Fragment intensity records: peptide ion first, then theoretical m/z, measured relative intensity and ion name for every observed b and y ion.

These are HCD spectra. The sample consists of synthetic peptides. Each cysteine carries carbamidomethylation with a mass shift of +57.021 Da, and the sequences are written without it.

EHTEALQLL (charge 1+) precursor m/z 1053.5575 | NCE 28
267.109/270 = b2; 368.156/200 = b3; 497.199/220 = b4; 568.236/849 = b5; 681.320/849 = b6; 787.456/40 = y7;
809.379/999 = b7; 922.463/999 = b8; 924.515/60 = y8

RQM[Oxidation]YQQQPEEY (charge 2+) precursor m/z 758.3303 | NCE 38
182.081/712 = y1; 285.167/137 = b2; 311.124/110 = y2; 362.166/219 = b5++; 426.195/150 = b6++; 432.202/479 = b3;
440.166/41 = y3; 490.224/110 = b7++; 537.219/561 = y4; 538.751/27 = b8++; 595.266/534 = b4; 723.324/698 = b5;
851.383/588 = b6; 979.441/999 = b7; 1205.537/55 = b9

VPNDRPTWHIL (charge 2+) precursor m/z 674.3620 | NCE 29
132.102/10 = y1; 197.128/30 = b2; 245.186/80 = y2; 382.245/90 = y3; 426.198/30 = b4; 461.767/10 = y7++;
483.743/20 = b8++; 552.273/999 = b9++; 576.301/10 = y9++; 582.299/40 = b5; 608.815/360 = b10++; 624.828/330 = y10++;
766.425/20 = y6; 780.400/30 = b7; 966.479/230 = b8; 1103.538/160 = b9; 1151.596/50 = y9; 1248.648/30 = y10